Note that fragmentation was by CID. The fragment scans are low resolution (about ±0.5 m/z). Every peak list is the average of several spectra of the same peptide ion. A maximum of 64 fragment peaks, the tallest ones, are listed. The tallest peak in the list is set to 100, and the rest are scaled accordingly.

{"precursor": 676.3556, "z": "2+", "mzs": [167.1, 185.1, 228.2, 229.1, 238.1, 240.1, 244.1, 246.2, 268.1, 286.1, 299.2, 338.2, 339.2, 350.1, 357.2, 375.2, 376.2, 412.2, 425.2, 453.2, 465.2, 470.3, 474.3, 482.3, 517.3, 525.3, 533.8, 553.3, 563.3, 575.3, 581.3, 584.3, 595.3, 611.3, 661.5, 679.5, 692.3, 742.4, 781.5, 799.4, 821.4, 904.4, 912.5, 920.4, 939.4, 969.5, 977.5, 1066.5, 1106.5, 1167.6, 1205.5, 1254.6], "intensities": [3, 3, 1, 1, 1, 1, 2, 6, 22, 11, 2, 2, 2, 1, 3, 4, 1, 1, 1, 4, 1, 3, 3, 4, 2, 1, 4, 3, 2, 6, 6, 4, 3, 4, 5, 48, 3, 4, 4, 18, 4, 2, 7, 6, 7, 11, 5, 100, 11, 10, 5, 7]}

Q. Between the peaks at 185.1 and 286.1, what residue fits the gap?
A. A difference of 101.0 is observed; it matches threonine (T), residue mass 101.0.

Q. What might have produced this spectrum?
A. PSTPGLGMHVEVK
ID confidence: very strong, 99%

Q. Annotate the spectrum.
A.
246.2,y2 +VK
375.2,y3 +E
474.3,y4 +V
611.3,y5 +H
742.4,y6 +M
799.4,y7 +G
912.5,y8 +L
969.5,y9 +G
1066.5,y10 +P
533.8,y10²⁺
1167.6,y11 +T
584.3,y11²⁺
1254.6,y12 +S
185.1,b2 +PS
286.1,b3 +T
553.3,b6 +PGL
977.5,b10
1106.5,b11 +E
1205.5,b12 +V
228.2,y2-H2O
357.2,y3-H2O
781.5,y7-H2O
575.3,y11-H2O²⁺
167.1,b2-H2O
268.1,b3-H2O
376.2,y3 isotope

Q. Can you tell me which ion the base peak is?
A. The peak at m/z 1066.5 is assigned to y10, which represents the last 10 residues (PGLGMHVEVK), charge 1+.

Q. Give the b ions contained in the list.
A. b2, b3, b6, b10, b11 and b12.